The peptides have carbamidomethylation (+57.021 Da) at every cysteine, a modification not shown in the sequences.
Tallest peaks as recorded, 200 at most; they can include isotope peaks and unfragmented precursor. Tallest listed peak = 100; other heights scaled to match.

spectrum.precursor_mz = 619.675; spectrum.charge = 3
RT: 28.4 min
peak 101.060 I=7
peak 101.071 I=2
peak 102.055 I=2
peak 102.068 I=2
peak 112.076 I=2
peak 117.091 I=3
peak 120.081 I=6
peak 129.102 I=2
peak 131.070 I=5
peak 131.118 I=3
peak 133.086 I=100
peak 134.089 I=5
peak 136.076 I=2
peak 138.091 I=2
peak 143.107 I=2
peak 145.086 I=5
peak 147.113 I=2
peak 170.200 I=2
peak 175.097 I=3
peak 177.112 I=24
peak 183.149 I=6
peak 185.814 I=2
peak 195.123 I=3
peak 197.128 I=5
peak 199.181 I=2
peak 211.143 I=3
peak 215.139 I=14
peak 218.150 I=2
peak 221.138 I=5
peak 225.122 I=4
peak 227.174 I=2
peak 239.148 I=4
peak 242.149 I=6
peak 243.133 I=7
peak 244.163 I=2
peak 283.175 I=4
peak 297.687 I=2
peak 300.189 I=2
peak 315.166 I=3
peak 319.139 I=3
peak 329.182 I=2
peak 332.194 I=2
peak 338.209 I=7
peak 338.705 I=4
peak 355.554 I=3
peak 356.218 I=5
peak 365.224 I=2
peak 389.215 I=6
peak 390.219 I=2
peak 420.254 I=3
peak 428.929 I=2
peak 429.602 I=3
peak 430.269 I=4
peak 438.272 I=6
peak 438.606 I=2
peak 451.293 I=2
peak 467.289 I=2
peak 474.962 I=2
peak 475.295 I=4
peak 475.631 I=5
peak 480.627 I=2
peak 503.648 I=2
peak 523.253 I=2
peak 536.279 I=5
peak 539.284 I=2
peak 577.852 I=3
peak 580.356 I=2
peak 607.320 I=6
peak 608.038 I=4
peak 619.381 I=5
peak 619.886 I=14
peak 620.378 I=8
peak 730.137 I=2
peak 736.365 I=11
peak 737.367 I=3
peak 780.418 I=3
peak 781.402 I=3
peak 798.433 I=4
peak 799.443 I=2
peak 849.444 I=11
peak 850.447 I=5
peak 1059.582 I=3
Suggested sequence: EIILQSNPLLEAFGNAK, near certain
Mods: none
Elemental formula: C84H137N21O26
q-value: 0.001
Protein: Myosin-Ie (PAL_GLEAN10023423, L5K239)
Protein's organism: Pteropus alecto
Observed mass: 1856.003 Da
Order not shown by the fragments: E1-I2, L4-N7, P8-L9
Peak labels: imm Q 101.071, a1 102.055, imm F 120.081, y1-H2O 129.102, y1 147.113, a2 215.139, y2 218.150, b2-H2O 225.122, b2 243.133, y3-NH3 315.166, internal-FGN 319.139, internal-LQS 329.182, y3 332.194, b3-H2O 338.209, b3 356.218, y4 389.215, y4 M+1 390.219, internal-NPLL 438.272, b4-H2O 451.293, y5 536.279, y6 607.320, y7 736.365, y7 M+1 737.367, b7-H2O 780.418, b7-NH3 781.402, b7 798.433, b7 M+1 799.443, y8 849.444, y8 M+1 850.447, y10 1059.582

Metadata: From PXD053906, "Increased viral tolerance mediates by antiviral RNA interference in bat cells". Sample species: Pteropus alecto. PaKi cells infected with SINV-GFP (MOI 0.5, 24 h); lysates immunoprecipitated with J2 anti-dsRNA or IgG on Protein A/G beads, eluted in SDS buffer; nanoLC-MS/MS on Easy-nLC 1000 with Q Exactive; label-free intensity quantification. Experimental condition: strain: PaKi (bat kidney cell line); material: cell lysate immunoprecipitate; treatment: Sindbis virus (SINV-GFP) infection; dose: MOI 0.5; time: 24 h post infection; extract: J2 anti-dsRNA antibody pull-down. Proteolysis was carried out with trypsin. Instrument: Q Exactive HF (fragmentation by HCD).